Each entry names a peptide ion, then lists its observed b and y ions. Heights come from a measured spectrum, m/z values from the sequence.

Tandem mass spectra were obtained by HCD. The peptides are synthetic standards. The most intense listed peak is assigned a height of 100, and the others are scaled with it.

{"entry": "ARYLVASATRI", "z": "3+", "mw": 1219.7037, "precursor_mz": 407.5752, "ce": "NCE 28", "mz": [132.102, 228.146, 230.648, 252.650, 274.164, 302.184, 309.682, 389.251, 391.209, 460.288, 504.293, 547.320, 603.361, 618.357, 674.398, 717.425, 761.430], "intensity": [2.00, 6.00, 2.00, 2.00, 10.00, 2.00, 2.00, 37.01, 23.00, 42.99, 100.00, 85.99, 54.98, 60.01, 15.00, 3.00, 2.00], "ann": ["y1", "b2", "y4++", "b4++", "y5++", "b5++", "y6++", "y3", "b3", "y4", "b4", "y5", "b5", "y6", "b6", "y7", "b7"]}

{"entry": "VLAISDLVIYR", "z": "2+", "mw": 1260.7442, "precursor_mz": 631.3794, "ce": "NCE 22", "mz": [175.119, 213.160, 284.197, 338.182, 397.281, 451.266, 484.313, 489.785, 525.303, 550.335, 581.845, 599.340, 663.419, 712.424, 778.446, 811.492, 865.478, 924.576, 978.562, 1049.599, 1162.683], "intensity": [4.00, 79.98, 68.99, 13.00, 23.00, 18.99, 5.00, 3.00, 9.00, 15.00, 8.00, 8.00, 10.00, 6.00, 20.00, 8.00, 100.00, 3.00, 39.99, 100.00, 4.00], "ann": ["y1", "b2", "b3", "y2", "b4", "y3", "b5", "y8++", "y9++", "y4", "y10++", "b6", "y5", "b7", "y6", "b8", "y7", "b9", "y8", "y9", "y10"]}

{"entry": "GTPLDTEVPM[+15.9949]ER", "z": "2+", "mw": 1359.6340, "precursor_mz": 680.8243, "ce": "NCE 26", "mz": [159.076, 369.213, 484.240, 548.250, 585.288, 601.790, 647.318, 652.314, 714.330, 776.361, 813.399, 877.408, 992.435, 1105.519, 1202.572], "intensity": [1.00, 2.00, 4.00, 29.00, 1.00, 100.00, 12.00, 1.00, 1.00, 8.00, 4.00, 12.00, 22.00, 4.00, 3.00], "ann": ["b2", "b4", "b5", "y4", "b6", "y10++", "y5", "y11++", "b7", "y6", "b8", "y7", "y8", "y9", "y10"]}

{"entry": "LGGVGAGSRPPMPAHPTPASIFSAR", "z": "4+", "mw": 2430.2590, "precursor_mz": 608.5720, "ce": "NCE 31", "mz": [171.113, 175.119, 228.134, 246.156, 327.203, 333.188, 424.735, 455.261, 475.259, 480.257, 523.785, 540.785, 592.315, 593.341, 599.315, 659.676, 676.359, 680.373, 683.355, 693.359, 702.362, 729.377, 735.385, 751.410, 754.392, 773.399, 790.406, 792.409, 838.932, 848.462, 919.970, 949.510, 960.499, 989.010, 1024.528, 1046.563, 1053.039, 1080.562, 1183.622, 1248.652, 1254.659], "intensity": [50.00, 9.00, 52.98, 2.00, 8.00, 3.00, 45.00, 1.00, 5.00, 15.00, 21.00, 1.00, 18.01, 6.00, 4.00, 18.01, 8.00, 14.00, 14.00, 4.00, 87.01, 4.00, 15.00, 8.00, 37.01, 79.00, 3.00, 3.00, 11.00, 95.02, 2.00, 14.00, 3.00, 6.00, 3.00, 100.00, 11.00, 4.00, 2.00, 4.00, 2.00], "ann": ["b2", "y1", "b3", "y2", "b4", "y3", "y8++", "b6", "y9++", "y4", "y10++", "b12++", "y11++", "y5", "b8", "y19+++", "y13++", "y6", "y20+++", "b15++", "y21+++", "b23+++", "y22+++", "y7", "y23+++", "y24+++", "y15++", "b17++", "y16++", "y8", "b20++", "y9", "y18++", "y19++", "y20++", "y10", "y21++", "b12", "y11", "b14", "y12"]}

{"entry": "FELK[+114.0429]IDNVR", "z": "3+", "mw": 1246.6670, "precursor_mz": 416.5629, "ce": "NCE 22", "mz": [175.119, 252.132, 274.187, 277.118, 308.674, 316.674, 373.216, 388.230, 390.202, 429.743, 430.729, 486.285, 503.257, 550.807, 616.341, 632.340, 745.424, 858.479], "intensity": [8.00, 3.00, 8.00, 52.98, 8.00, 15.00, 6.00, 35.01, 10.00, 27.00, 8.00, 83.98, 100.00, 8.00, 52.98, 31.01, 4.00, 3.00], "ann": ["y1", "y4++", "y2", "b2", "y5++", "b4++", "b5++", "y3", "b3", "y6++", "b6++", "y7++", "y4", "y8++", "y5", "b4", "b5", "y6"]}

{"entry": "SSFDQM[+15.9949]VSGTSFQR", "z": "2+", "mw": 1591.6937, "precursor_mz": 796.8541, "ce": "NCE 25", "mz": [175.071, 175.119, 303.178, 322.140, 437.167, 450.246, 514.745, 537.278, 565.225, 578.774, 636.288, 638.326, 695.347, 709.822, 712.261, 753.338, 782.379, 811.329, 881.448, 898.361, 955.383, 1028.483, 1056.430, 1156.542, 1271.568, 1418.589], "intensity": [4.00, 10.00, 10.00, 2.00, 11.00, 10.00, 1.00, 22.00, 7.00, 9.00, 7.00, 9.00, 39.99, 23.00, 14.00, 3.00, 100.00, 17.00, 42.99, 6.00, 1.00, 26.00, 4.00, 8.00, 12.00, 3.00], "ann": ["b2", "y1", "y2", "b3", "b4", "y3", "y9++", "y4", "b5", "y10++", "y11++", "y5", "y6", "y12++", "b6", "y13++", "y7", "b7", "y8", "b8", "b9", "y9", "b10", "y10", "y11", "b13"]}

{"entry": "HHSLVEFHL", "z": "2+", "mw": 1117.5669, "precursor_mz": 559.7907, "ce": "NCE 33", "mz": [132.102, 269.161, 275.125, 362.157, 416.229, 425.714, 475.241, 491.261, 494.243, 545.272, 574.310, 644.340, 703.352, 757.424, 844.456, 850.421, 981.515], "intensity": [21.00, 85.01, 100.00, 9.00, 25.00, 7.00, 9.00, 26.00, 8.00, 12.00, 16.00, 12.00, 34.01, 15.00, 37.01, 50.98, 18.99], "ann": ["y1", "y2", "b2", "b3", "y3", "b7++", "b4", "y8++", "b8++", "y4", "b5", "y5", "b6", "y6", "y7", "b7", "y8"]}

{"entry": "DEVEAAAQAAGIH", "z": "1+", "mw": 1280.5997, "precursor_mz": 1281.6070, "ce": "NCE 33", "mz": [156.077, 245.077, 269.161, 326.182, 344.145, 397.219, 468.257, 473.188, 544.225, 596.315, 615.262, 667.352, 686.299, 738.389, 809.426, 814.358, 885.395, 938.469, 956.432, 1013.453, 1037.537, 1126.537], "intensity": [100.00, 25.00, 17.00, 54.00, 24.00, 64.99, 62.01, 30.00, 50.98, 23.00, 83.01, 37.01, 60.99, 20.00, 18.01, 28.00, 48.00, 10.00, 11.00, 12.00, 4.00, 6.00], "ann": ["y1", "b2", "y2", "y3", "b3", "y4", "y5", "b4", "b5", "y6", "b6", "y7", "b7", "y8", "y9", "b8", "b9", "y10", "b10", "b11", "y11", "b12"]}

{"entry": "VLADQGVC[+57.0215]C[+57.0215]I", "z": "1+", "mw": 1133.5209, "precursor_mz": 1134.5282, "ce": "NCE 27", "mz": [213.160, 284.197, 292.133, 399.224, 452.163, 527.282, 551.232, 584.304, 608.253, 683.372, 736.312, 843.403, 851.339, 922.376, 1003.434, 1035.460], "intensity": [10.00, 5.00, 24.00, 13.00, 100.00, 16.00, 6.00, 54.00, 20.00, 56.98, 24.00, 23.00, 13.00, 18.01, 14.00, 4.00], "ann": ["b2", "b3", "y2", "b4", "y3", "b5", "y4", "b6", "y5", "b7", "y6", "b8", "y7", "y8", "b9", "y9"]}

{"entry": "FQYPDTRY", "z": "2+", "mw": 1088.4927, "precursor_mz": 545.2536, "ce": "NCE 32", "mz": [276.134, 326.158, 338.182, 407.690, 439.230, 554.257, 651.310, 814.373, 942.432], "intensity": [83.01, 15.00, 2.00, 3.00, 93.02, 11.00, 100.00, 96.00, 4.00], "ann": ["b2", "y5++", "y2", "y6++", "y3", "y4", "y5", "y6", "y7"]}

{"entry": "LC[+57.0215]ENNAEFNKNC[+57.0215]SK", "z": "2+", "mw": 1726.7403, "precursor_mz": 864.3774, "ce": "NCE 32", "mz": [147.113, 234.145, 274.122, 394.175, 403.165, 508.218, 517.208, 631.250, 636.313, 663.299, 702.288, 727.820, 750.356, 807.835, 831.330, 897.425, 978.399, 1026.467, 1092.442, 1097.504, 1211.547, 1325.590, 1334.579, 1454.633], "intensity": [15.00, 34.01, 95.02, 45.00, 38.99, 75.98, 6.00, 8.00, 45.00, 37.01, 21.00, 37.99, 60.01, 85.99, 6.00, 100.00, 4.00, 81.98, 5.00, 75.00, 30.00, 30.00, 6.00, 25.00], "ann": ["y1", "y2", "b2", "y3", "b3", "y4", "b4", "b5", "y5", "y11++", "b6", "y12++", "y6", "y13++", "b7", "y7", "b8", "y8", "b9", "y9", "y10", "y11", "b11", "y12"]}

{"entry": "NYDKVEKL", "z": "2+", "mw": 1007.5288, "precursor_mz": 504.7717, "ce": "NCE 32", "mz": [132.102, 260.197, 278.114, 366.219, 389.239, 393.140, 447.750, 488.308, 521.235, 616.403, 620.304, 731.430, 749.346, 894.493], "intensity": [23.00, 42.99, 32.01, 10.00, 24.00, 17.00, 37.01, 25.00, 8.00, 28.00, 22.00, 100.00, 30.00, 28.00], "ann": ["y1", "y2", "b2", "y6++", "y3", "b3", "y7++", "y4", "b4", "y5", "b5", "y6", "b6", "y7"]}

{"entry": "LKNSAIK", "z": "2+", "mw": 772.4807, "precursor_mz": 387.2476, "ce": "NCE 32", "mz": [147.113, 242.186, 260.197, 330.706, 331.234, 356.229, 418.266, 514.298, 532.309, 660.404], "intensity": [60.99, 13.00, 26.00, 21.00, 11.00, 6.00, 22.00, 24.00, 100.00, 79.00], "ann": ["y1", "b2", "y2", "y6++", "y3", "b3", "y4", "b5", "y5", "y6"]}